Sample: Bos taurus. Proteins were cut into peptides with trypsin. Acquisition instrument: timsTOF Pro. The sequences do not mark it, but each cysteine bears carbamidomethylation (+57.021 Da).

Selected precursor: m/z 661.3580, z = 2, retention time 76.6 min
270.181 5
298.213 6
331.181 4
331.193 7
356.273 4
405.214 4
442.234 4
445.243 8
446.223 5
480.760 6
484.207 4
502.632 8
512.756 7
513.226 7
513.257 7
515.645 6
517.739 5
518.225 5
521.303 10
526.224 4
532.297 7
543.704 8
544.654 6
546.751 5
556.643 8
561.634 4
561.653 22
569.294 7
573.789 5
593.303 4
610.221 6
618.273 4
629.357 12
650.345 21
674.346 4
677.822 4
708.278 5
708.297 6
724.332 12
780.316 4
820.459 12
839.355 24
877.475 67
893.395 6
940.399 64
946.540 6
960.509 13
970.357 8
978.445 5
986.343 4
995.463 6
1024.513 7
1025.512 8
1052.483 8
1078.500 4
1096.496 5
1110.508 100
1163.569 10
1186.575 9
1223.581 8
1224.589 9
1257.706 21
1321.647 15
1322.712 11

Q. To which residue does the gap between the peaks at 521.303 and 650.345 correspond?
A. The gap comes to 129.042. The residue that fits is glutamate (E), residue mass 129.043.

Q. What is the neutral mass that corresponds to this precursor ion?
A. 1320.701 Da, found by subtracting 1.00728 from the m/z and multiplying the difference by 2.

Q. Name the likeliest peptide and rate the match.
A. LALM(+15.99)GGLEGFLGK (almost certain, 99%)

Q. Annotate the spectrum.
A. y9 at 877.475 | y6 at 650.345 | y10-64 at 960.509 | p-64^2 at 629.357 | y8 at 820.459 | y5 at 521.303 | y10+i at 1025.512 | b4 at 445.243 | y10^2+i at 513.257 | y11^2 at 569.294 | y10^2 at 512.756 | y10 at 1024.513 | b3 at 298.213 | y10-64^2 at 480.760

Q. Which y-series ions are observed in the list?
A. y5, y6, y8, y9, y10 and y11.

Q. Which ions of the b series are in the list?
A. b3 and b4.

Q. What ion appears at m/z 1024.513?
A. The signal at m/z 1024.513 corresponds to y10, namely the last 10 residues (MGGLEGFLGK), charge 1+.

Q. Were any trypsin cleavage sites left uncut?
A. No missed cleavages.